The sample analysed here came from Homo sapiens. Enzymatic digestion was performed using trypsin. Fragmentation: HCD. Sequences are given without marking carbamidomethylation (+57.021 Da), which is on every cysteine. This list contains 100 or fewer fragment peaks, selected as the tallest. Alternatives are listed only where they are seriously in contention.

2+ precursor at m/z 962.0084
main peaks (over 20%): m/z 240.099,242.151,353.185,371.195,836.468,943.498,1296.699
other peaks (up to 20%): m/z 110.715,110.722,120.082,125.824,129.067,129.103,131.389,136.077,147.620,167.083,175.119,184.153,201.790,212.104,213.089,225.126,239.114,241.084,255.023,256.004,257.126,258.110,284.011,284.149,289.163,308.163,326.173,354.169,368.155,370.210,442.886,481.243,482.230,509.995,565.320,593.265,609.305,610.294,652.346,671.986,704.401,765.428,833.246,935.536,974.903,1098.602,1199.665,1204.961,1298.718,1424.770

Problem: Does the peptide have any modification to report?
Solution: Nope.

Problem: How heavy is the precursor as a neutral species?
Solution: Computed: 1922.002 Da. Method: (m/z − 1.00728) × 2.

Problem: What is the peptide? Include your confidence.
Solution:
* QELQQPTYVALSYINR: 0.99

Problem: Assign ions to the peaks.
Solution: 136.077 = imm Y, 175.119 = y1, 240.099 = b2-H2O, 241.084 = b2-NH3, 242.151 = internal LQ, 257.126 = internal QQ, 258.110 = b2, 289.163 = y2, 353.185 = b3-H2O, 354.169 = b3-NH3, 370.210 = internal LQQ, 371.195 = b3, 481.243 = b4-H2O, 482.230 = b4-NH3, 565.320 = y4, 609.305 = b5-H2O, 610.294 = b5-NH3, 652.346 = y5, 765.428 = y6, 836.468 = y7, 935.536 = y8, 1098.602 = y9, 1199.665 = y10, 1296.699 = y11, 1424.770 = y12

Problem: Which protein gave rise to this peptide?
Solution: Juxtaposed with another zinc finger protein 1 (JAZF1, Q86VZ6), residues 48 to 63.

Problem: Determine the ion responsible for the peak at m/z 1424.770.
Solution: It is y12 at m/z 1424.770: the last 12 residues (QPTYVALSYINR), charge 1+.